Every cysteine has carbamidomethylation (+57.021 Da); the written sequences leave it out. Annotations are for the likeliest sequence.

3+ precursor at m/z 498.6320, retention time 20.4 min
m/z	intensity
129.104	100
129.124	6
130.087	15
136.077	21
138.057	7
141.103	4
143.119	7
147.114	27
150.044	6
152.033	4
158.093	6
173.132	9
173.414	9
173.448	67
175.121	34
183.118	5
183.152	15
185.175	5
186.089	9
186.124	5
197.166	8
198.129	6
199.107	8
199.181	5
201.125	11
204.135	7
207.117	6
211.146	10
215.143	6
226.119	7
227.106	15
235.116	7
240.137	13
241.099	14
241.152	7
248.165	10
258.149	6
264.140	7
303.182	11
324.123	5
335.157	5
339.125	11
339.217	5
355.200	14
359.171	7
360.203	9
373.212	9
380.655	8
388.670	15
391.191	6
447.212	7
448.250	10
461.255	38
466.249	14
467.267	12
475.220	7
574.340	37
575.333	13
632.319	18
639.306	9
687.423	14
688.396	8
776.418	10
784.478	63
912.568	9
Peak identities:
- 175.12: y1+ +R
- 303.18: y2+ +Q
- 360.20: y3+ +G
- 461.26: y4+ +T
- 574.34: y5+ +I
- 687.42: y6+ +L
- 784.48: y7+ +P
- 912.57: y8+ +K
- 158.09: y1-NH3+
- 355.20: PEK internal
Ranking:
1. KLNPEKPLITGQR: 0.99
Mods: none
Formula: C66H116N20O19
Monoisotopic mass: 1492.8726 Da
Error: +1.1 ppm
Bonds covered: 8 of 12
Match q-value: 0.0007
Organism: Fusobacterium nucleatum
Order taken from the database: K1-E5

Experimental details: The material is from Fusobacterium nucleatum subsp. nucleatum ATCC 23726. Experimental condition: strain: ATCC 23726. Enzymatic digestion was performed using trypsin. MS2 spectra: HCD, acquired on Orbitrap Fusion.